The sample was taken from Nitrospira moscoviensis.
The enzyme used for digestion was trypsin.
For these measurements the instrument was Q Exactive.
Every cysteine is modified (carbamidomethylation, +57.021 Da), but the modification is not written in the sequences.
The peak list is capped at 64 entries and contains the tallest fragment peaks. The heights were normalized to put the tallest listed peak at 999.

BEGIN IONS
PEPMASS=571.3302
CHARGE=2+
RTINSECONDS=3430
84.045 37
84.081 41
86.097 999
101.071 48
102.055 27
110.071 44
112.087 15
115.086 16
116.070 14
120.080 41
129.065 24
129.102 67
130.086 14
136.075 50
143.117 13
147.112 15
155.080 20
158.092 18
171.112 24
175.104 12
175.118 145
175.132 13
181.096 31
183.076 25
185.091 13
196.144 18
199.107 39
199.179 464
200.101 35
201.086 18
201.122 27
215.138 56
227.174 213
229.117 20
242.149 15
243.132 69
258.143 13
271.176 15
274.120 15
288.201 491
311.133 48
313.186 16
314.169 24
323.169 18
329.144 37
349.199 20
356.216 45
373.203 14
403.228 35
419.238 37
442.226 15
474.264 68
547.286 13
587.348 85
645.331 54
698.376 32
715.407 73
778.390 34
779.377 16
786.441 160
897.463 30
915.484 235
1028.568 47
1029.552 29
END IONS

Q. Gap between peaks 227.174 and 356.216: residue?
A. They sit 129.042 apart, and that matches glutamate (E) (residue mass 129.043).

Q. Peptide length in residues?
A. Residues: 10.

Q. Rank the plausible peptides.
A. ILEAQLADIR (confidence 0.99)

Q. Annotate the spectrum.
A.
- 84.045: imm. E-H2O
- 86.097: imm. L/I
- 101.071: imm. Q
- 102.055: imm. E
- 112.087: imm. R-NH3
- 158.092: y1-NH3
- 175.118: y1
- 183.076: int EA-H2O
- 199.179: a2
- 200.101: int AQ
- 201.086: int EA
- 201.122: int DI-CO
- 215.138: int LE-CO
- 227.174: b2
- 229.117: int DI
- 242.149: int QL
- 243.132: int LE
- 271.176: y2-NH3
- 288.201: y2
- 311.133: int EAQ-H2O
- 313.186: int AQL
- 314.169: int LEA
- 329.144: int EAQ
- 349.199: y6-H2O^2
- 356.216: b3
- 403.228: y3
- 442.226: int LEAQ
- 474.264: y4
- 587.348: y5
- 698.376: y6-NH3
- 715.407: y6
- 786.441: y7
- 915.484: y8
- 1028.568: y9

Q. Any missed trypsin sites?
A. There are none.

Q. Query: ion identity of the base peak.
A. That's imm. L/I at m/z 86.097, in other words the immonium ion of leucine or isoleucine.

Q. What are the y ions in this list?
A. y1, y2, y3, y4, y5, y6, y7, y8 and y9.